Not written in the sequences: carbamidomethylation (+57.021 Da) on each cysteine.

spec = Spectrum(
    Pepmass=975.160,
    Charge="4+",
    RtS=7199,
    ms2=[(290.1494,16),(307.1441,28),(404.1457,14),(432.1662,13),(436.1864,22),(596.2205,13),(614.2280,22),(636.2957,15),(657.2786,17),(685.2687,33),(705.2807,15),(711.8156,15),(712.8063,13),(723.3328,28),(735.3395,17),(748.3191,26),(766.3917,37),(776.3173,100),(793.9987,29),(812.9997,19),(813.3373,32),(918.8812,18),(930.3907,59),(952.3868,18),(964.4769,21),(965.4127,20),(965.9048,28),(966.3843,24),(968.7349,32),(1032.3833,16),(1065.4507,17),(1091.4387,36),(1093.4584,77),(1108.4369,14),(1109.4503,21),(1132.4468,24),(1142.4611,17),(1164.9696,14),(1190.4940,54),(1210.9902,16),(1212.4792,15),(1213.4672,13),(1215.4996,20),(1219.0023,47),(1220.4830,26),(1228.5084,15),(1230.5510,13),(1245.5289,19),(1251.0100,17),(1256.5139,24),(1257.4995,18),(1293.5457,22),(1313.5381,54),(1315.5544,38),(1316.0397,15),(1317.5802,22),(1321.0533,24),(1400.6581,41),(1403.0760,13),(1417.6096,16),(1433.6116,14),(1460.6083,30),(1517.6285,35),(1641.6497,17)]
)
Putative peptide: RCDLCAPGYYGFGPTGCQACQCSHEGALSSLCEK via the M+1 peak [probable, 90%]
Molecular formula: C159H242N48O55S6 | Matched intensity: 49% | Cleavages seen: 15 of 33 | Protein: Laminin subunit beta-2 (LAMB2, P55268) | Measured neutral mass: 3896.611 Da (M+1 peak) | Order not shown by the fragments: R1-D3, L4-C5, P7-G8, P14-T15, G16-Q18, A19-E25, G26-L28, S30-L31, C32-K34
Labelled peaks:
436.19  y3
636.30  y5
723.33  y6
964.48  y9
918.88  y16++
1091.44  y19++
1190.49  y21++
794.00  y21+++
1219.00  y22++
813.00  y22+++
1321.05  y24++
432.17  b3
705.28  b5
776.32  b6
930.39  b8
1093.46  b9
1256.51  b10
1313.54  b11
657.28  b11++
1460.61  b12
1517.63  b13
748.32  a6
813.34  y22+++ iso1

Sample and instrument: This sample is of Homo sapiens origin. Sample details: material: saphenous vein tissue; clinical group: varicose vein; extract: 4 M guanidine hydrochloride extract. Cleavage enzyme: trypsin. How were the ions fragmented? By HCD.